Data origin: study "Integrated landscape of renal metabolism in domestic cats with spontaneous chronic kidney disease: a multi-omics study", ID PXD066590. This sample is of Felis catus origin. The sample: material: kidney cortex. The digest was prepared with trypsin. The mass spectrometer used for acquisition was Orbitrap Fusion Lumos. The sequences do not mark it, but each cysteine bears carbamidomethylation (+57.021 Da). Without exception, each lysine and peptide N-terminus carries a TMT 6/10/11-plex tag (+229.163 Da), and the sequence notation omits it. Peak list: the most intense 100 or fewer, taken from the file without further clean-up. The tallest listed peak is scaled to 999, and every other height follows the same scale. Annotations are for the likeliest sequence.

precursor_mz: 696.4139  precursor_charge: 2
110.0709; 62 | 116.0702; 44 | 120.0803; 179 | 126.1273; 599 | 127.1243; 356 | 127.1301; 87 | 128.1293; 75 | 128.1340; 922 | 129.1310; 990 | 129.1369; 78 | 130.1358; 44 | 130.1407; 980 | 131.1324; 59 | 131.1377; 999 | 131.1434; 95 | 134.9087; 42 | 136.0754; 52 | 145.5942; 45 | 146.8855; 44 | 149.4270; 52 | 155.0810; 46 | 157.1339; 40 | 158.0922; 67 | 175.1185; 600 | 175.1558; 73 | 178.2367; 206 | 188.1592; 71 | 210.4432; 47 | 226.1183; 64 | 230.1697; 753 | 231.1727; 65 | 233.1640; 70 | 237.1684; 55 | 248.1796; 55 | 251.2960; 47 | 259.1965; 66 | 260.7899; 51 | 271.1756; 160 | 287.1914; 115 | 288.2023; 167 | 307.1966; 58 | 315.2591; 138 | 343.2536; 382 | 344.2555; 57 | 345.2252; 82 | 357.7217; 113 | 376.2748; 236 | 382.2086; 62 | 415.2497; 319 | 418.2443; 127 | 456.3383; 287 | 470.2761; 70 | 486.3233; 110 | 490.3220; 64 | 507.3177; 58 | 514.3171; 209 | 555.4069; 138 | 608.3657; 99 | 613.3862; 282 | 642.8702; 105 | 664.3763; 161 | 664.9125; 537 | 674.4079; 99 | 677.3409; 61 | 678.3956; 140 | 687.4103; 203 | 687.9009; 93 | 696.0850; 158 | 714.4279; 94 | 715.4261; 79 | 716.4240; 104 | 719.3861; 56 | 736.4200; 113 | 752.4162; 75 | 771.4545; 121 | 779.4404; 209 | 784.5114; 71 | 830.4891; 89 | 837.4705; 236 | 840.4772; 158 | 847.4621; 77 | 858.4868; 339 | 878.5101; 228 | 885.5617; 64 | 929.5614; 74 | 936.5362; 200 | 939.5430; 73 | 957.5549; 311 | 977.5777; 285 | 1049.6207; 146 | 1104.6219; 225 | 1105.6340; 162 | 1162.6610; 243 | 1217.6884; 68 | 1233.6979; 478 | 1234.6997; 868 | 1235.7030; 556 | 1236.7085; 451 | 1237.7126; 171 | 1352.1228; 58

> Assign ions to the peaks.
175.1185: y1
288.2023: y2
678.3956: y6
779.4404: y7
878.5101: y8
977.5777: y9
287.1914: b1
415.2497: b2
514.3171: b3
613.3862: b4
714.4279: b5
771.4545: b6
858.4868: b7
957.5549: b8
1104.6219: b9
158.0922: y1-NH3
271.1756: y2-NH3
418.2443: y3-NH3
840.4772: b7-H2O
939.5430: b8-H2O
259.1965: a1
486.3233: a3
830.4891: a7
929.5614: a8
687.4103: prec-H2O++
687.9009: prec-NH3++
120.0803: imm F
230.1697: whole tag
126.1273: tag reporter
127.1243: tag reporter
127.1301: tag reporter
128.1293: tag reporter
128.1340: tag reporter
129.1310: tag reporter
129.1369: tag reporter
130.1358: tag reporter
130.1407: tag reporter
131.1324: tag reporter
131.1377: tag reporter
131.1434: tag reporter
231.1727: whole tag 13C
715.4261: b5 13C
1105.6340: b9 13C

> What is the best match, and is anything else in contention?
GQVVTGSVFLR
Match confidence: confident

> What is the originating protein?
C4a anaphylatoxin (A0ABI7YU38), residues 154 to 164.

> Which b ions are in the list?
b1, b2, b3, b4, b5, b6, b7, b8 and b9.